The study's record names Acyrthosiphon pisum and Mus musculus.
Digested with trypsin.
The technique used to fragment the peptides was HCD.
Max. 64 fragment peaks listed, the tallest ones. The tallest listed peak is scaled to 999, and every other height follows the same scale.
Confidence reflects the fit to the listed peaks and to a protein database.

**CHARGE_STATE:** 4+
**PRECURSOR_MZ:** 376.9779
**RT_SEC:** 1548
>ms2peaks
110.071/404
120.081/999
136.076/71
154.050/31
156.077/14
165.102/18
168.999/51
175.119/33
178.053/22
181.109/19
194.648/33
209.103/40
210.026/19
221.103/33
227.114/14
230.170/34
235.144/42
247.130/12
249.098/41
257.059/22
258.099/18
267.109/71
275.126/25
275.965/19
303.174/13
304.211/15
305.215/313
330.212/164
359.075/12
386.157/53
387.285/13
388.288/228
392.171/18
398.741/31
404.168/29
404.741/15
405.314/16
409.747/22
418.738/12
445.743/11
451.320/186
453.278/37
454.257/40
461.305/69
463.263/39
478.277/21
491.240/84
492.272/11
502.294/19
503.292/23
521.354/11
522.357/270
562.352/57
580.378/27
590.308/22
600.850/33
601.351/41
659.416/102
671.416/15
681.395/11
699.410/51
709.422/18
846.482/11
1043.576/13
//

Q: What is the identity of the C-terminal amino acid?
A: Lysine (K).

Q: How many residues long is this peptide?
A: Residues: 7.

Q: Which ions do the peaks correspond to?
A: 451.320 (y1); 522.357 (y2); 659.416 (y3); 330.212 (y3 2+); 398.741 (y4 2+); 463.263 (y5 2+); 453.278 (y6 3+); 580.378 (b2); 709.422 (b3); 846.482 (b4); 492.272 (b5 2+); 454.257 (y5-H2O 2+); 181.109 (int. HA-CO); 209.103 (int. HA); 247.130 (int. HH-CO); 249.098 (int. EH-H2O); 267.109 (int. EH); 275.126 (int. HH); 386.157 (int. EHH-H2O); 404.168 (int. EHH); 562.352 (int. K(+304.21)E); 699.410 (int. K(+304.21)EH); 110.071 (immonium H); 120.081 (immonium F); 305.215 (intact tag)

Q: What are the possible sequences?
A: FK(+304.21)EHHAK(+304.21) 99%

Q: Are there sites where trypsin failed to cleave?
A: 1, namely after K2.

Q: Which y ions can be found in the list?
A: y1, y2, y3, y4, y5 and y6.